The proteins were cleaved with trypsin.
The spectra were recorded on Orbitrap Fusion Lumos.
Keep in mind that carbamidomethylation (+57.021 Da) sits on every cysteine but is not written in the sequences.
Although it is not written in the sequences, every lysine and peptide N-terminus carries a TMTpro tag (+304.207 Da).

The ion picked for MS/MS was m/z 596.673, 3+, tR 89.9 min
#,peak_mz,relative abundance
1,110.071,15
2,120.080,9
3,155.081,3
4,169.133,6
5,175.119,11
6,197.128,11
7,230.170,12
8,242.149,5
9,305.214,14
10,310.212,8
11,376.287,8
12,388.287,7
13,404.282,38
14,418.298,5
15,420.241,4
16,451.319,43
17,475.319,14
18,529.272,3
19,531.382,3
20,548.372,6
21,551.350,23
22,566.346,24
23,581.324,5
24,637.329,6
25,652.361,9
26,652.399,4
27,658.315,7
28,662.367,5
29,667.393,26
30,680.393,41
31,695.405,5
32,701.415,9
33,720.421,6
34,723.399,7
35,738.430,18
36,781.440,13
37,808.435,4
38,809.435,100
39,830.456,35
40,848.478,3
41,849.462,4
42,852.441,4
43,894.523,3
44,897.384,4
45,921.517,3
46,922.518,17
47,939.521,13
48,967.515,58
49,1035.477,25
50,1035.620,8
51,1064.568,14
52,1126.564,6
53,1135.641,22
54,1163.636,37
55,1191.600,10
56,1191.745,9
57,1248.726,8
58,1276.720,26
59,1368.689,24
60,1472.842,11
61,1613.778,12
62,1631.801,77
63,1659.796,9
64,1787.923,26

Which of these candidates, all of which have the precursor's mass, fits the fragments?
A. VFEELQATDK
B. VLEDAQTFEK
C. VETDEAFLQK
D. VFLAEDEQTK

Option A: VFEELQATDK.

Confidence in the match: very high, 99%
Explained peaks: 809.435 (b4), 451.319 (y1), 680.393 (b3), 404.282 (b1), 667.393 (y3), 566.346 (y2), 551.350 (b2), 738.430 (y4), 922.518 (b5), 305.214 (whole tag), 781.440 (a4), 120.080 (F immonium), 376.287 (a1), 720.421 (y4-18), 652.399 (a3), 849.462 (y5-17), 848.478 (y5-18), 894.523 (a5)